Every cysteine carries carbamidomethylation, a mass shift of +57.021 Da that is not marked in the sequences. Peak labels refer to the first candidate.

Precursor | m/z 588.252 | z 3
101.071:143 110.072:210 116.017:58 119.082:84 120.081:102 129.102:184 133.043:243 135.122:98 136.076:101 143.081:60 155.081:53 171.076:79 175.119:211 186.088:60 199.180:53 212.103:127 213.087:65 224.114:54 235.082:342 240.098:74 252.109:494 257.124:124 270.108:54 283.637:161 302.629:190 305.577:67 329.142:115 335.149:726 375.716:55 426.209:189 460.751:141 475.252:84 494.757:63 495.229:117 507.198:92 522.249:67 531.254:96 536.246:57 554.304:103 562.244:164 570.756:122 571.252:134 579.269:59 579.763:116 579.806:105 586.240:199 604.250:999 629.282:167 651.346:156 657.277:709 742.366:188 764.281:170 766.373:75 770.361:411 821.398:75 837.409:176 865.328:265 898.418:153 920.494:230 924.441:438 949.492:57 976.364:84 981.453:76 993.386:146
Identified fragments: 101.07 (imm. Q); 133.04 (imm. C(cam)); 155.08 (internal-GP); 175.12 (y1); 213.09 (internal-PD); 270.11 (internal-GPD); 302.63 (y5 2+); 329.14 (b6 2+); 335.15 (y2); 426.21 (b4); 507.20 (y4); 571.25 (b10-H2O 2+); 586.24 (b5); 604.25 (y5); 629.28 (a6); 657.28 (b6); 742.37 (a7); 764.28 (y6); 770.36 (b7); 865.33 (y7); 898.42 (b8); 976.36 (y8-NH3); 981.45 (b9-H2O); 993.39 (y8)
What it could be: {"RGPDCAIQTCPGDCR": 0.99}
Mods: only the fixed ones
Chemical formula: C67H111N25O25S3
Calculated monoisotopic mass: 1761.7345 Da
Bonds covered: 10 of 14
Order not fixed by the main ion series: R1-D4, G12-D13

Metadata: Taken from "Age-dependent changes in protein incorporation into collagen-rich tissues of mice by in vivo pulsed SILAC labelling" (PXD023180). Sampled organism(s): Mus musculus. Digestion of the proteins employed trypsin. Fragmentation mode: HCD.